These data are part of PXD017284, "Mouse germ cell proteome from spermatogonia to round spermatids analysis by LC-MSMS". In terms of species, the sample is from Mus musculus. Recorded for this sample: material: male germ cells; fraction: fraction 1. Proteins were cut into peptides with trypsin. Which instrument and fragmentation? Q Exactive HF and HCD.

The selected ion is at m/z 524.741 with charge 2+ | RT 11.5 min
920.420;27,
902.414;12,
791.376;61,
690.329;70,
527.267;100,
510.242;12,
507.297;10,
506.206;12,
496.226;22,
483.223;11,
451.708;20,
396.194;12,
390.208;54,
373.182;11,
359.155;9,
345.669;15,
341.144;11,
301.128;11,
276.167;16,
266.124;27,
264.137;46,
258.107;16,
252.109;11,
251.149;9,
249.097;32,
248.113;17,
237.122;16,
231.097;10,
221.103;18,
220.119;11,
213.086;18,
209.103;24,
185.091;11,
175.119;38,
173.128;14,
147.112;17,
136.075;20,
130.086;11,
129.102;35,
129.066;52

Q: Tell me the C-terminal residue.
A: Arginine (R).

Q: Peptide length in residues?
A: Its length is 9 residues.

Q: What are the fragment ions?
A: y1 +R 175.119, y2 +T 276.167, y3 +N 390.208, y4 +H 527.267, y4++ 264.137, y5 +Y 690.329, y5++ 345.669, y6 +T 791.376, y6++ 396.194, y7 +E 920.420, b2 +GA 129.066, b3 +E 258.107, b4 +T 359.155, y3-NH3 373.182, y4-NH3 510.242, y7-H2O 902.414, y7-H2O++ 451.708, b4-H2O 341.144, internal-ET-H2O 213.086, internal-ET 231.097, internal-HN 252.109, internal-YH 301.128, Imm-Y 136.075

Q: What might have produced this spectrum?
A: GAETYHNTR (prob. 99%)

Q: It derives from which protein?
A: ATPase family AAA domain-containing protein 2 (Atad2, G3X963), residues 63 to 71.

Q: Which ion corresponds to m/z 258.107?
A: The ion observed at m/z 258.107 is b3. It represents the first 3 residues (GAE), charge 1+.

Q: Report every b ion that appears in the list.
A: b2, b3 and b4.